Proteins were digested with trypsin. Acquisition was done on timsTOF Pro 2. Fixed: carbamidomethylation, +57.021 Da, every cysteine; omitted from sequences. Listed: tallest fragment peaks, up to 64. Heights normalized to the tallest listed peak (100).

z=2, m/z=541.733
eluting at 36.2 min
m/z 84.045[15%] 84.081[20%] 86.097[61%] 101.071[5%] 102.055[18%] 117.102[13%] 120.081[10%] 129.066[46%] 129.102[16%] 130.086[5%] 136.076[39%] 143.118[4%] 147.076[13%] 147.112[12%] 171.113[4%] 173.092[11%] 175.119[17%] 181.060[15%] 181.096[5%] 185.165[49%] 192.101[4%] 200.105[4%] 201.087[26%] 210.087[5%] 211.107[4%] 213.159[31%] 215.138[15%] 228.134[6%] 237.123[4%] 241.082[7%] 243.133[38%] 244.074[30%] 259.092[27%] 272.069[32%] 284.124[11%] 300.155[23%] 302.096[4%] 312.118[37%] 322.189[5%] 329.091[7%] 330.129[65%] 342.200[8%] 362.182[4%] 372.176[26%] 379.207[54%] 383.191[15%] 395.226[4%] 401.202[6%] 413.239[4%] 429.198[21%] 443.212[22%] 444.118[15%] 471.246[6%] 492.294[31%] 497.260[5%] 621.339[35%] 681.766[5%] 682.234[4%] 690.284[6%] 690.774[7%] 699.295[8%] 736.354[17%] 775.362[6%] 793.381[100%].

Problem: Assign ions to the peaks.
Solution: 175.119 [y_1 +R]; 322.189 [y_2 +F]; 379.207 [y_3 +G]; 492.294 [y_4 +L]; 621.339 [y_5 +E]; 736.354 [y_6 +D]; 793.381 [y_7 +G]; 362.182 [y_3-NH3]; 775.362 [y_7-H2O]; 272.069 [b_2-H2O]; 329.091 [b_3-H2O]; 444.118 [b_4-H2O]; 102.055 [a_1]; 300.155 [internal-ELG]; 302.096 [internal-GDE]; 84.045 [imm. E-H2O]; 86.097 [imm. L/I]; 120.081 [imm. F]

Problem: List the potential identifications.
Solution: ECGDELGFR, 99%

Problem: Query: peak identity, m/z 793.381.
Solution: m/z 793.381 is identified as y_7, representing the last 7 residues (GDELGFR), charge 1+.